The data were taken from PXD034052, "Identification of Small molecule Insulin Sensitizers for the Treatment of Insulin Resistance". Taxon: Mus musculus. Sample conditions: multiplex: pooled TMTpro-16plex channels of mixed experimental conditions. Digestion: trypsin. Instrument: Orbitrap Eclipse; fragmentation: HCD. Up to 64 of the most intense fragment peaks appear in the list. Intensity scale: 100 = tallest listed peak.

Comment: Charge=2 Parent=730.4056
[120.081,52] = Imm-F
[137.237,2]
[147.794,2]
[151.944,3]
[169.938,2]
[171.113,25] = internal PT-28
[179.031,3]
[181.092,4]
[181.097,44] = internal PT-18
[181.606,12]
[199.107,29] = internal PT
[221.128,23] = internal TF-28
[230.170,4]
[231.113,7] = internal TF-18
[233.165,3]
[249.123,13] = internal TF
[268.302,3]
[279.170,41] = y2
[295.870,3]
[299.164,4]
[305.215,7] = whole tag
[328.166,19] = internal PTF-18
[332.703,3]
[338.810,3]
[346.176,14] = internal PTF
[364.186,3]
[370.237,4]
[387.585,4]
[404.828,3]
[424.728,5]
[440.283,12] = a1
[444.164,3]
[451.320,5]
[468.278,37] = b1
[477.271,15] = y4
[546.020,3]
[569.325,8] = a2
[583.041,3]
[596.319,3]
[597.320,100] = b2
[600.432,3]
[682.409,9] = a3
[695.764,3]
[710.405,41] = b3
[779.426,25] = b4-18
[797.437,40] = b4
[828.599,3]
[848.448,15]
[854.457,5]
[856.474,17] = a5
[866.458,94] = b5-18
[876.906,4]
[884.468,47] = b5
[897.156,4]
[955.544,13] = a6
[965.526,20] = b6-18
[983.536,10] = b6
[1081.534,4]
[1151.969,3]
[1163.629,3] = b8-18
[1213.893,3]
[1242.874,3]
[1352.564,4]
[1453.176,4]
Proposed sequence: [TMTpro]-YEISSVPTFL, very high, 99%
PTMs: a TMTpro tag on the N-terminus | Elemental formula: C63[13C]7H107N11[15N]2O20 | Monoisotopic mass: 1458.7931 Da | Precursor mass error: +2.4 ppm | Bond coverage: 7 of 9 | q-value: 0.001 | Protein match: Glutaredoxin-3 (Glrx3, Q9CQM9) | Location: 82-91 | Species: Mus musculus | Neutral mass: 1458.797 Da